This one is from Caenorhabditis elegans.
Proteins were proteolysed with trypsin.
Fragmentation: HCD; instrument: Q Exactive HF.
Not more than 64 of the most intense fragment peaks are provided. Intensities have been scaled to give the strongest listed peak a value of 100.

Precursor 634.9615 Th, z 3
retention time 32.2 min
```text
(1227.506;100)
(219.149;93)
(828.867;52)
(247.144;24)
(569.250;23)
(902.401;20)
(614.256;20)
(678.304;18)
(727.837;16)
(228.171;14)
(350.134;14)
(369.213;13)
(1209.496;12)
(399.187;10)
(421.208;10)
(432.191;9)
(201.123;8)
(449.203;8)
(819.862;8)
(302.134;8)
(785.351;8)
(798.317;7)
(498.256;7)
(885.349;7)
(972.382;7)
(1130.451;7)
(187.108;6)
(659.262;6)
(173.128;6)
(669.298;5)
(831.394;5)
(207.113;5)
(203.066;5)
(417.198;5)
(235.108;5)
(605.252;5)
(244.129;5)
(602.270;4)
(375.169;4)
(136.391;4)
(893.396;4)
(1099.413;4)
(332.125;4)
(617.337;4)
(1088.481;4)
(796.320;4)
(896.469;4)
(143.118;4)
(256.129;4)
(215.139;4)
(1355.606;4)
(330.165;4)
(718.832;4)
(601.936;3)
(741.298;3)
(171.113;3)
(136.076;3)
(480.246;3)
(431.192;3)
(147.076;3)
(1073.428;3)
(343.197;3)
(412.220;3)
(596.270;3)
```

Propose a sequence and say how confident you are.
* VFSDVKPGTSSGGDHGC[Nethylmaleimide]K, 99%

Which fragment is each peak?
203.07 internal-SD; 207.11 internal-FS-CO; 219.15 a2; 228.17 internal-VK; 235.11 internal-FS; 247.14 b2; 256.13 internal-PGT; 302.13 internal-SDV; 332.13 internal-FSD-H2O; 343.20 internal-DVK; 350.13 internal-FSD; 375.17 y2; 421.21 a4; 431.19 b4-H2O; 432.19 y3; 449.20 b4; 569.25 y4; 601.94 y17^3+; 602.27 y17^3+ 13C; 605.25 y12-H2O^2+; 614.26 y12^2+; 669.30 y13-H2O^2+; 678.30 y13^2+; 718.83 y14-H2O^2+; 727.84 y14^2+; 741.30 y6; 785.35 y15^2+; 798.32 y7; 819.86 y16-H2O^2+; 828.87 y16^2+; 885.35 y8; 893.40 y17-H2O^2+; 902.40 y17^2+; 972.38 y9; 1073.43 y10; 1130.45 y11; 1209.50 y12-H2O; 1227.51 y12; 1355.61 y13